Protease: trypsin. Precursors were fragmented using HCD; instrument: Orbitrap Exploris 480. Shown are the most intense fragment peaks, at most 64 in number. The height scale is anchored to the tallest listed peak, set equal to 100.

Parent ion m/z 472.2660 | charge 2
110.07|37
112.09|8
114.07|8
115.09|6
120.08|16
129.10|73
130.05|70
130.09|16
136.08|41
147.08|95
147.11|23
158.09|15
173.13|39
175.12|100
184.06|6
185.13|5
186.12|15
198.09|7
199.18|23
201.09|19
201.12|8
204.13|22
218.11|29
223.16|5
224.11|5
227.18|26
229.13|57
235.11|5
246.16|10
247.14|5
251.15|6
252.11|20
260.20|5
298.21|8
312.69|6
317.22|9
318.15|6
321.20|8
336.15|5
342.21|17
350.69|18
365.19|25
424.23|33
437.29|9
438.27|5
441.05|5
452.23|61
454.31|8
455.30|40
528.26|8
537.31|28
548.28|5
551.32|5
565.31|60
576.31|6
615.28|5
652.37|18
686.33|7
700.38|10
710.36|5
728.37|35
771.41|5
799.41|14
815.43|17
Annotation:
* 147.11 = y1+
* 204.13 = y2+
* 317.22 = y3+
* 551.32 = y5+
* 652.37 = y6+
* 815.43 = y7+
* 129.10 = y1-H2O+
* 130.09 = y1-NH3+
* 186.12 = y2-H2O+
* 120.08 = immonium F
* 136.08 = immonium Y
Best candidate: KYTSFIGK
Probability: 0.90
Modified residues: none; Calculated mass: 942.5175 Da; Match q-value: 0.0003; Order taken from the database: S4-F5